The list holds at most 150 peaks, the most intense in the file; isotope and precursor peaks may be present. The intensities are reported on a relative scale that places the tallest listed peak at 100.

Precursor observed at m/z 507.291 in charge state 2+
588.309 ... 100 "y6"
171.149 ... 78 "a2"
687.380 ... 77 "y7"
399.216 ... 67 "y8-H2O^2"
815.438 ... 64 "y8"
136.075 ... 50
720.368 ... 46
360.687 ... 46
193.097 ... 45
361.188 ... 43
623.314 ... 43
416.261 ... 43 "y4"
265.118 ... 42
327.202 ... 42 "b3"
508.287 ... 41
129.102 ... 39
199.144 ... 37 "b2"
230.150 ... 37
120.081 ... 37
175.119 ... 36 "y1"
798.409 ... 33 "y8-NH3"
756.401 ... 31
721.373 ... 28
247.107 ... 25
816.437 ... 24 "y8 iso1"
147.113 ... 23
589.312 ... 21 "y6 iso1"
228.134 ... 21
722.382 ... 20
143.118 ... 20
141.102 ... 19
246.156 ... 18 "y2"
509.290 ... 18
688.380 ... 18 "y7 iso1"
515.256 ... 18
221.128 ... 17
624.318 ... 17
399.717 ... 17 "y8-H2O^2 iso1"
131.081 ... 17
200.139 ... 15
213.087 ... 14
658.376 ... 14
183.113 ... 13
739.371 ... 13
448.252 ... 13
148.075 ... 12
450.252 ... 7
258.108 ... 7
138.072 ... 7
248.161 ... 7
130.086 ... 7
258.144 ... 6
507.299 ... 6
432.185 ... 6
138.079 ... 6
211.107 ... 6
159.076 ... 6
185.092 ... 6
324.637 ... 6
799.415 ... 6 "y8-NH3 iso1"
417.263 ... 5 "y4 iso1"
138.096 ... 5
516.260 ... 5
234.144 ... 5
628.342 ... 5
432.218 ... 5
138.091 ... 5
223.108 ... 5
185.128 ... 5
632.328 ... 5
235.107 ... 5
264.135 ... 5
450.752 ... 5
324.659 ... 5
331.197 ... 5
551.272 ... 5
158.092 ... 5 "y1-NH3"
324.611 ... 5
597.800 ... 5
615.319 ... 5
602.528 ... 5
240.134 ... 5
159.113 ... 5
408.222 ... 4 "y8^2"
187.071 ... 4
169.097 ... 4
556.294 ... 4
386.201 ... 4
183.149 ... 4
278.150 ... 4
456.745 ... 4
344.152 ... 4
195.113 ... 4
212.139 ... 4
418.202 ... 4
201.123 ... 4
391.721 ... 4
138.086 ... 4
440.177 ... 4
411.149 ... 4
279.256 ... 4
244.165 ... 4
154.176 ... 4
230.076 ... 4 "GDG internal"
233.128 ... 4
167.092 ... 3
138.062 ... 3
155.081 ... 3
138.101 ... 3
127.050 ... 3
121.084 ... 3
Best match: VVQVGDGIAR - confident, 99%
Molecular formula: C43H76N14O14
Bond coverage: 6 of 9
Measured neutral mass: 1012.567 Da

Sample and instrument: The analysed material came from Triticum aestivum. Sample conditions: material: leaf. The proteins were cleaved with trypsin. Instrument: Orbitrap Fusion.